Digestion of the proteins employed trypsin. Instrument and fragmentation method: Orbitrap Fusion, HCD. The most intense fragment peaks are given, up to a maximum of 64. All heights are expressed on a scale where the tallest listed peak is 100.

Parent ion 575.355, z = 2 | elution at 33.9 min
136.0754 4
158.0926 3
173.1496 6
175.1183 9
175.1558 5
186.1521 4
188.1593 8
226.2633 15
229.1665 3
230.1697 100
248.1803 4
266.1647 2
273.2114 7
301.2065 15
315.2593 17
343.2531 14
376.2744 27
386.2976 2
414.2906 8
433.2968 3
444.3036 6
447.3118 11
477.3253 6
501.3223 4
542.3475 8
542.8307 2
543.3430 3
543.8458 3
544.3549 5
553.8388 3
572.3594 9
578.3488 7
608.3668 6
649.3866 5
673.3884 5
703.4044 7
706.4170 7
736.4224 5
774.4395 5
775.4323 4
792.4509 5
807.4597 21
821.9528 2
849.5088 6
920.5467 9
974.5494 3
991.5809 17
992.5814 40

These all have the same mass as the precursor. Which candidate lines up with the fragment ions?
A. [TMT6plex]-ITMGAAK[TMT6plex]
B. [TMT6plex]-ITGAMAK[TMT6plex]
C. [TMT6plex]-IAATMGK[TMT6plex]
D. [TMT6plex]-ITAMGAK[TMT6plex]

Which one? B, [TMT6plex]-ITGAMAK[TMT6plex].

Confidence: 99%
Identified fragments: 230.1697 [intact tag], 315.2593 [a1], 343.2531 [b1], 376.2744 [y1], 444.3036 [b2], 447.3118 [y2], 501.3223 [b3], 572.3594 [b4], 578.3488 [y3], 649.3866 [y4], 703.4044 [b5], 706.4170 [y5], 774.4395 [b6], 807.4597 [y6]